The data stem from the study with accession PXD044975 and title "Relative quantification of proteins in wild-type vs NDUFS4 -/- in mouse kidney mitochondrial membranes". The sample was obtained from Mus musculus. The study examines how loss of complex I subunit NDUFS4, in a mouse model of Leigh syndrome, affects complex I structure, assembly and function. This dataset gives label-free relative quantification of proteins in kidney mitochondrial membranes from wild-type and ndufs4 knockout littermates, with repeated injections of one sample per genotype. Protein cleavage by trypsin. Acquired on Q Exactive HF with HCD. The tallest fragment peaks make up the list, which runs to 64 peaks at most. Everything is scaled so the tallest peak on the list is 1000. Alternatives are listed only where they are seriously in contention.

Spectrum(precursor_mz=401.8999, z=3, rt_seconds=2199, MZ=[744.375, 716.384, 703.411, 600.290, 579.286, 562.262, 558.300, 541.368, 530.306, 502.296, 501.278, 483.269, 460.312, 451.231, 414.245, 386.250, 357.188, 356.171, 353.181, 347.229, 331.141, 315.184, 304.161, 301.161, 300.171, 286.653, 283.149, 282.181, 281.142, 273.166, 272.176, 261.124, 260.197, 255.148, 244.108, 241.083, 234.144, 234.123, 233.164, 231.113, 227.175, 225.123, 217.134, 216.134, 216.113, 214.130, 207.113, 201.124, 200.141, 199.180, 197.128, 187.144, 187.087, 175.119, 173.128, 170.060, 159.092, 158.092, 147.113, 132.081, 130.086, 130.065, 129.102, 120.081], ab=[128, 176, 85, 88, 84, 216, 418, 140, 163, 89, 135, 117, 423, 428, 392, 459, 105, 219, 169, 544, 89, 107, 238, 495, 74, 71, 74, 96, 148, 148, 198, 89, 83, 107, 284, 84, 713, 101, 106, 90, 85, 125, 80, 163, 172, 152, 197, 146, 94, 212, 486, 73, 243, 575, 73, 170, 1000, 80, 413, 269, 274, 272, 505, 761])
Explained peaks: 129.102 (y1-H2O+) | 130.086 (y1-NH3+) | 147.113 (y1+) | 159.092 (imm(W)) | 214.130 (b2+) | 216.134 (y2-H2O+) | 234.144 (y2+) | 273.166 (a3+) | 283.149 (b3-H2O+) | 301.161 (b3+) | 315.184 (y5-NH3++) | 331.141 (int. SGW) | 347.229 (y3+) | 386.250 (a4+) | 414.245 (b4+) | 460.312 (y4+) | 483.269 (b5-H2O+) | 501.278 (b5+) | 530.306 (a6+) | 558.300 (b6+) | 703.411 (y6+) | 716.384 (a7+) | 744.375 (b7+)
Peptide candidates: {"RGSLSGWILSK": "99%"}
Formula: C54H90N16O15
Share of listed intensity explained: 49%
Bond coverage: 9 of 10
Protein match: Calnexin (Canx, P35564)
Location: 78-88
Taxon: Mus musculus
Observed mass: 1202.678 Da
Peptide ends: one end was not made by the enzyme